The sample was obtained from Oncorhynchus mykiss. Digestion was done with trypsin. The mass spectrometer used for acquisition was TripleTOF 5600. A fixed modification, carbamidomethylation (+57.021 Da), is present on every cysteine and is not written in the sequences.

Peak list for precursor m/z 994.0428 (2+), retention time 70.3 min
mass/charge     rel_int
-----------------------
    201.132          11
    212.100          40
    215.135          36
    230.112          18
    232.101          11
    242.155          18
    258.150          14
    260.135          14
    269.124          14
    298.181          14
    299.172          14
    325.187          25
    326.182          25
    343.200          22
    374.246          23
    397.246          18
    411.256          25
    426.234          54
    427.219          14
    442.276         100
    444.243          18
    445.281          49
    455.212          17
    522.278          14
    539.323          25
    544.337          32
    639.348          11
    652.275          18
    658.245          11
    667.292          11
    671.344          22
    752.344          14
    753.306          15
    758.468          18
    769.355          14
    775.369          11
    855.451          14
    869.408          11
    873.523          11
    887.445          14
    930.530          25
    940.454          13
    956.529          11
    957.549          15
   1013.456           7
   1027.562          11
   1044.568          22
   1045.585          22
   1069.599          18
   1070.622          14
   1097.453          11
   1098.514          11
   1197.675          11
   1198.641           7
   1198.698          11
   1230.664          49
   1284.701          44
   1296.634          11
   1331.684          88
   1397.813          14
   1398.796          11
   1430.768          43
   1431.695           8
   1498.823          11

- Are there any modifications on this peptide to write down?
  No modifications to list.

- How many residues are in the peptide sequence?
  Number of residues: 18.

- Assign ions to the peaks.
  y3 at 374.246, y4 at 445.281, y5 at 544.337, y7 at 758.468, y9 at 930.530, y10 at 1044.568, y11 at 1230.664, y12 at 1331.684, y13 at 1430.768, b3 at 343.200, b4 at 444.243, y10-NH3 at 1027.562, b3-H2O at 325.187, b4-H2O at 426.234, b4-NH3 at 427.219, b5-H2O at 539.323, AVQ internal at 299.172

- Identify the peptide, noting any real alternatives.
  TIQTLVTWNGDTLVAVQK, 99%

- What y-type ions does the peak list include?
  y3, y4, y5, y7, y9, y10, y11, y12 and y13.

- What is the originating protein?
  Cytosolic fatty-acid binding proteins domain-containing protein (GSONMT00052674001, A0A060Y721), residues 116 to 133; number of other genes with the same peptide: 1.